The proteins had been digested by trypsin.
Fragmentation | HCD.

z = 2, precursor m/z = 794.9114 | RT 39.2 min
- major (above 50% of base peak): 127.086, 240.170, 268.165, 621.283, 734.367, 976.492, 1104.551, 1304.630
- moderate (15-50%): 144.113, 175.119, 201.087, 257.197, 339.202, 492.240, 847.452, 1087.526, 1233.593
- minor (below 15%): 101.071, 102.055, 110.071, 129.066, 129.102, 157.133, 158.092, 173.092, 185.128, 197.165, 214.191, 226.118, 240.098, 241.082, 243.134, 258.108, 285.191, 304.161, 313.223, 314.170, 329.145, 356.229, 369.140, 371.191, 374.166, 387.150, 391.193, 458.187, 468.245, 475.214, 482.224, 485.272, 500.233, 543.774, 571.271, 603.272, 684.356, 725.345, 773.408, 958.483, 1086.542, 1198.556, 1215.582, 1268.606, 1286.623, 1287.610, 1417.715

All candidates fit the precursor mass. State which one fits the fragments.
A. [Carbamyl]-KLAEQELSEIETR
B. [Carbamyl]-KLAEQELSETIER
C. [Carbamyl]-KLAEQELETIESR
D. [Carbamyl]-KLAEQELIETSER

[Carbamyl]-KLAEQELIETSER (D). Matched b and y ions by option: 11 for A, 12 for B, 12 for C and 15 for D.

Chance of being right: 99%
Annotation:
Q immonium: 101.07
E immonium: 102.06
a1: 144.11
internal-LA-CO: 157.13
y1-NH3: 158.09
internal-AE-CO: 173.09
y1: 175.12
internal-LA: 185.13
internal-AE: 201.09
internal-EQ-H2O: 240.10
internal-EL: 243.13
a2: 257.20
internal-EQ: 258.11
b2-NH3: 268.17
b2: 285.19
y2: 304.16
internal-LAE: 314.17
internal-AEQ: 329.15
b3-NH3: 339.20
b3: 356.23
internal-EQE-H2O: 369.14
internal-QEL: 371.19
y3-NH3: 374.17
internal-EQE: 387.15
y3: 391.19
internal-AEQE: 458.19
b4-NH3: 468.25
y4-NH3: 475.21
b4: 485.27
y4: 492.24
internal-EQEL: 500.23
y9-H2O++: 543.77
y5-H2O: 603.27
y5: 621.28
b6-NH3: 725.35
y6: 734.37
y7: 847.45
y8-H2O: 958.48
y8: 976.49
y9-H2O: 1086.54
y9-NH3: 1087.53
y9: 1104.55
y10-H2O: 1215.58
y10: 1233.59
y11-H2O: 1286.62
y11-NH3: 1287.61
y11: 1304.63
y12: 1417.72